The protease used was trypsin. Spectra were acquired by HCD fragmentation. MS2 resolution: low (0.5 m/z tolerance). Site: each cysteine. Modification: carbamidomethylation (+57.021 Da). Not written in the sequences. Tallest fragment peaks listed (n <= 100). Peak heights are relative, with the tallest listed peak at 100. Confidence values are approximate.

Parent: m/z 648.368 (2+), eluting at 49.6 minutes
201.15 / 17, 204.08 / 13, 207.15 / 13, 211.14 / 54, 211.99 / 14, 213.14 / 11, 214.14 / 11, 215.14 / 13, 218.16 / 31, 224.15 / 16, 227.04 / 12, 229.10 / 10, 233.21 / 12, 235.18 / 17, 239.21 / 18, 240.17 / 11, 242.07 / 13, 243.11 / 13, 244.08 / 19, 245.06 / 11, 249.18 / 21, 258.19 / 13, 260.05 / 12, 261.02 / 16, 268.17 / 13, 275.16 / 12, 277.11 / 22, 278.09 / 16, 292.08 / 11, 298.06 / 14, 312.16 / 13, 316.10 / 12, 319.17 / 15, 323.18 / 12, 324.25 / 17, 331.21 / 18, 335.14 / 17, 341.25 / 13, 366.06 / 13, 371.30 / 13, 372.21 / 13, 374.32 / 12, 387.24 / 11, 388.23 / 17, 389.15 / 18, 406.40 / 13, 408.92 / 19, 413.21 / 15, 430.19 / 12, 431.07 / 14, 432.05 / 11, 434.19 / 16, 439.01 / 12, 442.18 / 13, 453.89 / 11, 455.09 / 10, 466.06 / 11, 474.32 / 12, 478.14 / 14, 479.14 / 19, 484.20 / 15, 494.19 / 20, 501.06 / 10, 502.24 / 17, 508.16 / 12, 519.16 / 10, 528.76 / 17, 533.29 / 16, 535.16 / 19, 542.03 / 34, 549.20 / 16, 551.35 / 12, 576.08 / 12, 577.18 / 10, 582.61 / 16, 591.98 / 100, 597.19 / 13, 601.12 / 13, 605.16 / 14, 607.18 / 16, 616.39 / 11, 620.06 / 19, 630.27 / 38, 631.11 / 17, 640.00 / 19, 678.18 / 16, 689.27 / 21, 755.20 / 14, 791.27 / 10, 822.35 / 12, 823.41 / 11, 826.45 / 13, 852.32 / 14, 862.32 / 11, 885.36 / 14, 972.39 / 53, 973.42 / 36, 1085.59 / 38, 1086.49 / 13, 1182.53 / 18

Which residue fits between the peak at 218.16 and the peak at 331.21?
They sit 113.05 apart, and that matches leucine or isoleucine (L/I) (residue mass 113.08).

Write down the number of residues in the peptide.
Its length is 11 residues.

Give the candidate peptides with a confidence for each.
  LPLSDYIYIAK | near certain

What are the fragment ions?
218.16	y2
331.21	y3
494.19	y4
885.36	y7
972.39	y8
1085.59	y9
1182.53	y10
591.98	y10++
211.14	b2
324.25	b3
689.27	b6
201.15	y2-NH3
973.42	y8 isotope
1086.49	y9 isotope

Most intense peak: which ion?
What appears at m/z 591.98 is y10++, namely the last 10 residues (PLSDYIYIAK), charge 2+.